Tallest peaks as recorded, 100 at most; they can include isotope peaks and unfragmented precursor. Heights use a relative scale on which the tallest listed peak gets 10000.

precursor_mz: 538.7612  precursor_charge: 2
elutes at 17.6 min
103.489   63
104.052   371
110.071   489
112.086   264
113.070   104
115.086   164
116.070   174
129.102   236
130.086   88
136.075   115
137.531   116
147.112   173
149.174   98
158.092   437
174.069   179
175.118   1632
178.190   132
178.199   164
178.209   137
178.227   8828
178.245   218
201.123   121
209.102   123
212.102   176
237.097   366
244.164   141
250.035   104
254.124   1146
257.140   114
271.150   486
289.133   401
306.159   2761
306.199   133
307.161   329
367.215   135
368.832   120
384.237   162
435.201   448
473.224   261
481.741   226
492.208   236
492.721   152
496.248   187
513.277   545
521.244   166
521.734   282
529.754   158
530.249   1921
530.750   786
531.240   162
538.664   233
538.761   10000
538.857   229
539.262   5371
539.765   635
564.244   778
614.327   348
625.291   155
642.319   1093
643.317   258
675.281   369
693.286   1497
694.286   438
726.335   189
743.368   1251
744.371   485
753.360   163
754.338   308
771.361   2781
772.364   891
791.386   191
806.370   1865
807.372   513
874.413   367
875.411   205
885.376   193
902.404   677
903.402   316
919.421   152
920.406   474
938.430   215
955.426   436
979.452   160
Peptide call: NRIEEEMR
How sure: 99%
Modified residues: none | Elemental formula: C42H73N15O16S | Mass error: -0.2 ppm | Matched intensity: 73% | Cleavages seen: 7 of 7 | Order taken from the database: none
Marked peaks: 538.761 = parent++, 539.262 = parent++ isotope, 771.361 = b6+, 306.159 = y2+, 530.249 = parent-NH3++, 806.370 = y6+, 175.118 = y1+, 693.286 = y5+, 743.368 = a6+, 254.124 = b2-NH3+, 642.319 = b5+, 772.364 = b6+ isotope, 530.750 = parent-NH3++ isotope, 564.244 = y4+, 902.404 = b7+, 539.765 = parent++ 2nd isotope, 513.277 = b4+, 807.372 = y6+ isotope, 271.150 = b2+, 744.371 = a6+ isotope, 435.201 = y3+, 694.286 = y5+ isotope, 158.092 = y1-NH3+, 289.133 = y2-NH3+, 104.052 = imm M, 675.281 = y5-H2O+, 874.413 = a7+, 614.327 = a5+, 307.161 = y2+ isotope, 903.402 = b7+ isotope, 754.338 = b6-NH3+, 112.086 = imm R-NH3, 473.224 = y7-NH3++, 643.317 = b5+ isotope, 481.741 = y7++, 875.411 = a7+ isotope, 885.376 = b7-NH3+, 496.248 = b4-NH3+, 384.237 = b3+, 529.754 = parent-H2O++, 625.291 = b5-NH3+, 257.140 = b4++

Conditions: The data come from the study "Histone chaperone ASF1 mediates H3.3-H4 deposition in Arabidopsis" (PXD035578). In terms of species, the sample is from Arabidopsis thaliana. Co-immunoprecipitation of epitope-tagged ASF1 from young inflorescences; urea digestion with Lys-C and trypsin; C18 desalting; 140 min nano-LC gradient on an in-house ReproSil C18 column; Orbitrap Fusion/Lumos MS/MS. Experimental condition: strain: Col-0; method: IP-MS, 140 min gradient, Orbitrap. Peptides were produced with trypsin as the protease. Which fragmentation method? HCD.